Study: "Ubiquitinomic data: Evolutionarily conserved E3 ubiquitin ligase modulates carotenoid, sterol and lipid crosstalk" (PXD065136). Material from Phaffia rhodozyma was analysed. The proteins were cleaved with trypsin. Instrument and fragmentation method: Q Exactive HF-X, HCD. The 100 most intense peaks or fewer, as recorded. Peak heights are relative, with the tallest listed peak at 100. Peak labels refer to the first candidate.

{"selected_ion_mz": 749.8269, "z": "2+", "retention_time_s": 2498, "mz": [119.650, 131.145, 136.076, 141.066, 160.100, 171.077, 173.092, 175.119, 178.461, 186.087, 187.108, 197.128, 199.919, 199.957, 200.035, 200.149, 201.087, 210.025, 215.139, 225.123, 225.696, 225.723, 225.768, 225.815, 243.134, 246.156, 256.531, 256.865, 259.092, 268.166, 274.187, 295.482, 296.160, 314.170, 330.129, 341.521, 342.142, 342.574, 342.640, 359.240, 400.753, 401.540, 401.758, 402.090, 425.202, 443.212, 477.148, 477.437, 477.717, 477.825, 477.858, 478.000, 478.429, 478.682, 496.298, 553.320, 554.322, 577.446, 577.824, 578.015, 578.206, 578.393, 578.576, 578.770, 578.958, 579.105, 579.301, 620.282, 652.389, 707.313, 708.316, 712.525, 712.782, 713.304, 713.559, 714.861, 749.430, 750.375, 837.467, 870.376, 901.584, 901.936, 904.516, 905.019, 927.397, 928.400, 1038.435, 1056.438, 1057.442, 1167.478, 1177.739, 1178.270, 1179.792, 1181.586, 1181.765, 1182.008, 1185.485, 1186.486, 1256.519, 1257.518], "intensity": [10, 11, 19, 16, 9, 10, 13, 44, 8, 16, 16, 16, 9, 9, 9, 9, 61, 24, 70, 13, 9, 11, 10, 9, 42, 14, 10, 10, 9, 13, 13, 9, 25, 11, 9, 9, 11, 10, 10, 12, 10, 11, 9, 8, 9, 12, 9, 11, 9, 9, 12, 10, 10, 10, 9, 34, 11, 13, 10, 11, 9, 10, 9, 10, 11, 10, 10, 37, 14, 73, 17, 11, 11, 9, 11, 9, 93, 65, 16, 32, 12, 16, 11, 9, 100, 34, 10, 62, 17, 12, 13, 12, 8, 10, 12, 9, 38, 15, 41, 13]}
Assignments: y8 = 927.397, y6 = 707.313, a2 = 215.139, y9 = 1056.438, internal-AE = 201.087, y1 = 175.119, b2 = 243.134, y11 = 1256.519, y10 = 1185.485, y5 = 620.282, y8+i = 928.400, y7 = 870.376, b3-H2O = 296.160, imm Y = 136.076, y6+i = 708.316, y9+i = 1057.442, y10+i = 1186.486, internal-AE-CO = 173.092, y2 = 274.187, b2-H2O = 225.123, y11+i = 1257.518, y10-H2O = 1167.478, b4 = 443.212, b3 = 314.170, y9-H2O = 1038.435, internal-AEE = 330.129, internal-EE = 259.092, b4-H2O = 425.202
Candidate: ELAEEGYSGC(cam)EVR (0.99)
Modifications: carbamidomethylation on C10; Theoretical neutral mass: 1497.6406 Da; Precursor mass error: -0.9 ppm; Cleavages seen: 9 of 12; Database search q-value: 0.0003; Source protein: 40S ribosomal protein S3 (A0A0F7SFI7); Organism: Phaffia rhodozyma; Precursor neutral mass: 1497.639 Da; Order not shown by the fragments: E1-L2, G9-E11